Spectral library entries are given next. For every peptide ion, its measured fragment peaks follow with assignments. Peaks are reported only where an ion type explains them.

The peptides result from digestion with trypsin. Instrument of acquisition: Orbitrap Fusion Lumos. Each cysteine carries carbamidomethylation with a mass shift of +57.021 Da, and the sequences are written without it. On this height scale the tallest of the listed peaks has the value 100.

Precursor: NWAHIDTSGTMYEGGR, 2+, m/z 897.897
1) 158.092 <2> y1-NH3
2) 175.119 <4> y1
3) 181.108 <5> internal AH-CO
4) 209.103 <13> internal AH
5) 223.155 <14> internal HI-CO
6) 251.150 <7> internal HI
7) 272.135 <2> y3-NH3
8) 273.135 <17> a2
9) 283.119 <2> b2-H2O
10) 284.103 <7> b2-NH3
11) 289.162 <14> y3
12) 301.130 <21> b2
13) 322.188 <4> internal AHI
14) 355.140 <2> b3-NH3
15) 366.177 <5> internal HID
16) 372.166 <16> b3
17) 395.183 <3> internal WAH
18) 401.179 <2> y4-NH3
19) 418.205 <3> y4
20) 437.214 <3> internal AHID
21) 481.230 <9> a4
22) 492.200 <4> b4-NH3
23) 509.224 <17> b4
24) 564.240 <3> y5-NH3
25) 581.268 <6> y5
26) 594.315 <3> a5
27) 622.309 <3> b5
28) 712.314 <13> y6
29) 720.306 <2> b6-NH3
30) 737.336 <2> b6
31) 813.354 <4> y7
32) 870.376 <14> y8
33) 957.409 <20> y9
34) 1040.446 <5> y10-H2O
35) 1058.454 <64> y10
36) 1065.477 <2> b10-H2O
37) 1155.473 <8> y11-H2O
38) 1156.460 <6> y11-NH3
39) 1173.482 <100> y11
40) 1268.556 <8> y12-H2O
41) 1286.569 <77> y12
42) 1405.614 <5> y13-H2O
43) 1423.632 <39> y13
44) 1476.640 <2> y14-H2O
45) 1494.657 <18> y14
46) 1663.713 <2> y15-NH3
Probability correct: 0.99

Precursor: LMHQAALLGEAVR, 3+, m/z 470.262
1) 143.118 <2> internal LG-CO
2) 158.093 <2> y1-NH3
3) 159.076 <2> internal GE-CO
4) 171.113 <2> internal LG
5) 175.119 <11> y1
6) 187.071 <4> internal GE
7) 257.161 <3> y2-NH3
8) 258.108 <7> internal GEA
9) 266.125 <5> internal HQ
10) 269.107 <2> internal MH
11) 274.187 <3> y2
12) 328.198 <3> y3-NH3
13) 337.163 <2> internal HQA
14) 345.225 <18> y3
15) 357.177 <1> internal GEAV
16) 364.180 <1> b3-H2O
17) 371.192 <2> internal LGEA
18) 382.190 <7> b3
19) 397.165 <3> internal MHQ
20) 408.200 <5> internal HQAA
21) 456.256 <1> y4-H2O
22) 468.202 <3> internal MHQA
23) 474.267 <11> y4
24) 510.248 <8> b4
25) 513.277 <2> y5-H2O
26) 514.264 <4> y5-NH3
27) 531.288 <100> y5
28) 553.291 <6> a5
29) 564.262 <1> b5-NH3
30) 581.285 <16> b5
31) 624.328 <11> a6
32) 635.299 <3> b6-NH3
33) 644.371 <39> y6
34) 652.323 <45> b6
35) 737.409 <8> a7
36) 748.383 <3> b7-NH3
37) 757.454 <7> y7
38) 765.406 <23> b7
Probability correct: 0.99

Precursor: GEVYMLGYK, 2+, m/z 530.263
1) 129.102 <17> y1-H2O
2) 130.086 <8> y1-NH3
3) 136.076 <25> Y immonium
4) 147.113 <14> y1
5) 159.077 <38> a2
6) 187.071 <53> b2
7) 201.124 <6> internal EV-CO
8) 229.118 <3> internal EV
9) 235.145 <11> internal VY-CO
10) 258.145 <4> a3
11) 263.139 <14> internal VY
12) 267.117 <6> internal YM-CO
13) 286.141 <9> b3
14) 295.112 <7> internal YM
15) 302.155 <6> internal MLG
16) 310.177 <13> y2
17) 367.199 <39> y3
18) 394.180 <5> internal VYM
19) 431.189 <5> b4-H2O
20) 465.219 <7> internal YMLG
21) 480.283 <40> y4
22) 611.323 <52> y5
23) 774.387 <100> y6
24) 873.456 <56> y7
Probability correct: 0.99